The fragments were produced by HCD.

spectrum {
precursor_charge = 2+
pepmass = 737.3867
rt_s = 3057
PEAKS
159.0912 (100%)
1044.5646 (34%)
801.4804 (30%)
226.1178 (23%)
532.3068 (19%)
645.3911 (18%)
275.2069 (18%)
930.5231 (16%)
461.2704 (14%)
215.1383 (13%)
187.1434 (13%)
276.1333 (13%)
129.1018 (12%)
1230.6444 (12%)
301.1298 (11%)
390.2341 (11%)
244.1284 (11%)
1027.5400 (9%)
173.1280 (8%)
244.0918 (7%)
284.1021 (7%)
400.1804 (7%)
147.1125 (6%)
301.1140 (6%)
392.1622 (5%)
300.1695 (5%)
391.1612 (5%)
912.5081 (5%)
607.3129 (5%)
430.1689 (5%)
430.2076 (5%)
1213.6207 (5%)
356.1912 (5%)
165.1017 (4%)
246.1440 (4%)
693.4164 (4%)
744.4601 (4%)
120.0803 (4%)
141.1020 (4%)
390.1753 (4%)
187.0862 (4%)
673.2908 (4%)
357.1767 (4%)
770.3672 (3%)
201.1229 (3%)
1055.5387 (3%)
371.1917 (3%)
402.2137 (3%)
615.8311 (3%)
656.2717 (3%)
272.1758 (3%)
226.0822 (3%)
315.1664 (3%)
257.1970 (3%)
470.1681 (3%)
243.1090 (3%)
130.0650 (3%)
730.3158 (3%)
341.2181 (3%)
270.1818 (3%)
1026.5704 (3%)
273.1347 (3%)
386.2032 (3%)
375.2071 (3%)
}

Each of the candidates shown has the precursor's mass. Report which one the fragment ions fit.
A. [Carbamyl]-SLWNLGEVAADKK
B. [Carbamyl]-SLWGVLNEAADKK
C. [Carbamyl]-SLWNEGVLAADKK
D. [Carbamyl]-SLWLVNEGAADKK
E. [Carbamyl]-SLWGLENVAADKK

C - [Carbamyl]-SLWNEGVLAADKK. Matches among the b and y ions: 11 for A, 10 for B, 16 for C, 10 for D and 10 for E.

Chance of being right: 0.99
Peak identities: 159.0912 -> imm. W, 1044.5646 -> y10, 801.4804 -> y8, 226.1178 -> b2-H2O, 532.3068 -> y5, 645.3911 -> y6, 275.2069 -> y2, 930.5231 -> y9, 461.2704 -> y4, 129.1018 -> y1-H2O, 1230.6444 -> y11, 301.1298 -> internal WN, 390.2341 -> y3, 244.1284 -> b2, 1027.5400 -> y10-NH3, 244.0918 -> internal NE, 400.1804 -> internal NEGV, 147.1125 -> y1, 301.1140 -> internal NEG, 300.1695 -> internal LW, 912.5081 -> y9-H2O, 607.3129 -> y11-NH3²⁺, 430.1689 -> internal WNE, 430.2076 -> b3, 1213.6207 -> y11-NH3, 744.4601 -> y7, 673.2908 -> b5, 371.1917 -> internal LAAD, 402.2137 -> a3, 615.8311 -> y11²⁺, 656.2717 -> b5-NH3, 272.1758 -> internal LW-CO, 226.0822 -> internal NE-H2O, 315.1664 -> internal ADK, 257.1970 -> y2-H2O, 730.3158 -> b6, 341.2181 -> internal GVLA, 270.1818 -> internal GVL, 273.1347 -> internal WN-CO, 386.2032 -> internal AADK